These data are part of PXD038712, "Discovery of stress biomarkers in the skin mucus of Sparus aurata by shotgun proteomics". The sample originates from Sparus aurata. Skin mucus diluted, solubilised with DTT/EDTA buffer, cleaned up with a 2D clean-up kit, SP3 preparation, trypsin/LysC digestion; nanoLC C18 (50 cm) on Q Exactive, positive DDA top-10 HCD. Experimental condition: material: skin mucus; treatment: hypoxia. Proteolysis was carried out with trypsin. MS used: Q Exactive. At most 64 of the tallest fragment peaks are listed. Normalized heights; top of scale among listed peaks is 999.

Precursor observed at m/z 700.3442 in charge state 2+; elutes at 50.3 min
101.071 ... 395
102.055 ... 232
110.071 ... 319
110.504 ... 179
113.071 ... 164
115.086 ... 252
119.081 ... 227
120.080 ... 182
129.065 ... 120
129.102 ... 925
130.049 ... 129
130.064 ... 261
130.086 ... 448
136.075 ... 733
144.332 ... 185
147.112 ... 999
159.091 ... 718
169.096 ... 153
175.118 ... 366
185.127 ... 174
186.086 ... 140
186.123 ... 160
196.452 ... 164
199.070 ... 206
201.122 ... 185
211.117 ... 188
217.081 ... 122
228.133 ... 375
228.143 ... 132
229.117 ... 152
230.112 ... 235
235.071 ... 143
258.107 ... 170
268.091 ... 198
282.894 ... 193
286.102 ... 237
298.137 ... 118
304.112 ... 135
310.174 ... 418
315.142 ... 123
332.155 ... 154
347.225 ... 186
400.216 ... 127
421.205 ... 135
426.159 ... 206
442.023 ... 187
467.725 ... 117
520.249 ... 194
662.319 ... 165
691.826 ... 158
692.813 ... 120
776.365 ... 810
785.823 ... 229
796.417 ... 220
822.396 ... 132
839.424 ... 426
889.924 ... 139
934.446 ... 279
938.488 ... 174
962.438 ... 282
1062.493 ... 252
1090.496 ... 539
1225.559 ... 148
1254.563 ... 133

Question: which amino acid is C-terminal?
Lysine, written K.

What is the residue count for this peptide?
The peptide has 11 residues.

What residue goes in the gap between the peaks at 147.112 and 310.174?
The observed gap, 163.062, agrees with the residue mass of tyrosine (Y), 163.063.

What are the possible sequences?
  ARYEAANWQYK | confident, 99%

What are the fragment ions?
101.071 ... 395 immonium Q
102.055 ... 232 immonium E
110.071 ... 319 none
110.504 ... 179 none
113.071 ... 164 none
115.086 ... 252 none
119.081 ... 227 none
120.080 ... 182 none
129.065 ... 120 none
129.102 ... 925 y1-H2O
130.049 ... 129 none
130.064 ... 261 none
130.086 ... 448 y1-NH3
136.075 ... 733 immonium Y
144.332 ... 185 none
147.112 ... 999 y1
159.091 ... 718 immonium W
169.096 ... 153 none
175.118 ... 366 none
185.127 ... 174 none
186.086 ... 140 none
186.123 ... 160 none
196.452 ... 164 none
199.070 ... 206 none
201.122 ... 185 none
211.117 ... 188 b2-NH3
217.081 ... 122 none
228.133 ... 375 none
228.143 ... 132 b2
229.117 ... 152 none
230.112 ... 235 none
235.071 ... 143 none
258.107 ... 170 none
268.091 ... 198 none
282.894 ... 193 none
286.102 ... 237 none
298.137 ... 118 none
304.112 ... 135 none
310.174 ... 418 y2
315.142 ... 123 none
332.155 ... 154 none
347.225 ... 186 none
400.216 ... 127 none
421.205 ... 135 y3-NH3
426.159 ... 206 none
442.023 ... 187 none
467.725 ... 117 none
520.249 ... 194 b4
662.319 ... 165 b6
691.826 ... 158 prec-NH3^2
692.813 ... 120 none
776.365 ... 810 b7
785.823 ... 229 none
796.417 ... 220 none
822.396 ... 132 none
839.424 ... 426 none
889.924 ... 139 none
934.446 ... 279 a8
938.488 ... 174 none
962.438 ... 282 b8
1062.493 ... 252 none
1090.496 ... 539 b9
1225.559 ... 148 none
1254.563 ... 133 none

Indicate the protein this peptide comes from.
Proteasome subunit alpha type (LOC115573545, A0A671VIW7), residues 94 to 104.

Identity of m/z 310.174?
m/z 310.174: y2, the last 2 residues (YK), charge 1+.

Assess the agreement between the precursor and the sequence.
Taking 700.3413 as the calculated m/z, the error equals +4.1 ppm.

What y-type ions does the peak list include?
y1 and y2.